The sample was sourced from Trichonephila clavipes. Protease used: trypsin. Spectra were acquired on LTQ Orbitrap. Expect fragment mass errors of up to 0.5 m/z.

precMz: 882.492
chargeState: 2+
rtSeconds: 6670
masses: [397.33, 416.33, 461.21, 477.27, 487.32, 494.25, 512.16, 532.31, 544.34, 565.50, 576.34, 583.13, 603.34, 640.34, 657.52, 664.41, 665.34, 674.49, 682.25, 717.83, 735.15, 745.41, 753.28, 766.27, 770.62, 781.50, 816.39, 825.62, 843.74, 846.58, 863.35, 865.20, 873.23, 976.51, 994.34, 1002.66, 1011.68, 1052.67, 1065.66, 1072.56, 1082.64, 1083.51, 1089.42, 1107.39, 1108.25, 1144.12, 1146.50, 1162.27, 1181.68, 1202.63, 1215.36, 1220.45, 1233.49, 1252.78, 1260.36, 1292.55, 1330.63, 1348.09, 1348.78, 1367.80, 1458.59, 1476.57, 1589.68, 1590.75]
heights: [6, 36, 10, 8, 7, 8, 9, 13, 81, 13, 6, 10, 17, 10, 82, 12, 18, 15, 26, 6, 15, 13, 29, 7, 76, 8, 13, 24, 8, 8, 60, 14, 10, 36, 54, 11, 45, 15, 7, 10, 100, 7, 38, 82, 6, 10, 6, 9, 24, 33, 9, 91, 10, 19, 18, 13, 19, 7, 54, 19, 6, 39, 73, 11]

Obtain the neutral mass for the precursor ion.
The value is 1762.969 Da, the product of (m/z − 1.00728) and 2.

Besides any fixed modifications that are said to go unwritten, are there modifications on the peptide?
No modifications to list.

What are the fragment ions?
y3 = 416.33 | y4 = 544.34 | y5 = 657.52 | y6 = 770.62 | y8 = 1011.68 | y9 = 1082.64 | y10 = 1181.68 | y11 = 1252.78 | y12 = 1367.80 | y15++ = 825.62 | b5 = 397.33 | b6 = 512.16 | b7 = 583.13 | b8 = 682.25 | b9 = 753.28 | b11 = 994.34 | b12 = 1107.39 | b13 = 1220.45 | b14 = 1348.78 | b15 = 1476.57 | b16 = 1589.68 | y5-NH3 = 640.34 | y9-NH3 = 1065.66 | b6-H2O = 494.25 | b8-H2O = 664.41 | b8-NH3 = 665.34 | b10-H2O = 863.35 | b11-H2O = 976.51 | b13-H2O = 1202.63 | b14-H2O = 1330.63 | b15-H2O = 1458.59 | parent-H2O++ = 873.23 | y9 13C = 1083.51 | b12 13C = 1108.25 | b16 13C = 1590.75

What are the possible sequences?
GGPNADAVAQILLQQLR
How sure: 99%
Could also be: none